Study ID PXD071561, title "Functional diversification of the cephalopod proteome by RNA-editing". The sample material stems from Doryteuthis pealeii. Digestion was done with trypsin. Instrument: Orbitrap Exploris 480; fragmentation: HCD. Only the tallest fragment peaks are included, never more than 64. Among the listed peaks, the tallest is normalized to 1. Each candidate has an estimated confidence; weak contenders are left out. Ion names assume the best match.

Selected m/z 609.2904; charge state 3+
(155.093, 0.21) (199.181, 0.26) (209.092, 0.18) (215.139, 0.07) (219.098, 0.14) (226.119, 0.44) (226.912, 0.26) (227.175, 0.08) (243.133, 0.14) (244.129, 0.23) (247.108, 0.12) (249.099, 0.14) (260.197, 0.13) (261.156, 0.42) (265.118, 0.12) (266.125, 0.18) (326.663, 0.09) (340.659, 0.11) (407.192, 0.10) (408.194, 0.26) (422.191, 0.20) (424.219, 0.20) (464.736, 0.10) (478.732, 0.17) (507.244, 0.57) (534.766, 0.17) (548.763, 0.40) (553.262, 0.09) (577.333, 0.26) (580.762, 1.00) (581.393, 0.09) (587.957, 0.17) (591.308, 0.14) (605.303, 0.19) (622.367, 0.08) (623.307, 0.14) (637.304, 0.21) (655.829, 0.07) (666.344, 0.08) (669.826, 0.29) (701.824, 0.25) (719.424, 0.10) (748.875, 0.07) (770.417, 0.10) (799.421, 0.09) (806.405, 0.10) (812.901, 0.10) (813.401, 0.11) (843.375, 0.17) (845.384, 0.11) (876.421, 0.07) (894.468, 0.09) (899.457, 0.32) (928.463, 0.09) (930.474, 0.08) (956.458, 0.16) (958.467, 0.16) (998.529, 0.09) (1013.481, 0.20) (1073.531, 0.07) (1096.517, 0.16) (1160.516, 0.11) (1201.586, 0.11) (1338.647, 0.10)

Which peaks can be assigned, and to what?
261.156 -> y2, 424.219 -> y3, 553.262 -> y4, 666.344 -> y5, 407.192 -> y6^2, 266.125 -> b2, 340.659 -> b5^2, 843.375 -> b6, 422.191 -> b6^2, 956.458 -> b7, 478.732 -> b7^2, 1013.481 -> b8, 507.244 -> b8^2, 1160.516 -> b9, 580.762 -> b9^2, 637.304 -> b10^2, 701.824 -> b11^2, 244.129 -> y2-17, 806.405 -> y7-64, 249.099 -> b2-17, 1096.517 -> b9-64, 1338.647 -> b11-64, 928.463 -> a7, 587.957 -> p-64^3, 215.139 -> LE-28 internal, 243.133 -> LE internal

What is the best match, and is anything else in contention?
HQEREYLGM[Oxidation]LEYNK
Match confidence: 99%

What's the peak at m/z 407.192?
That's y6^2 at m/z 407.192, in other words the last 6 residues (MLEYNK), charge 2+.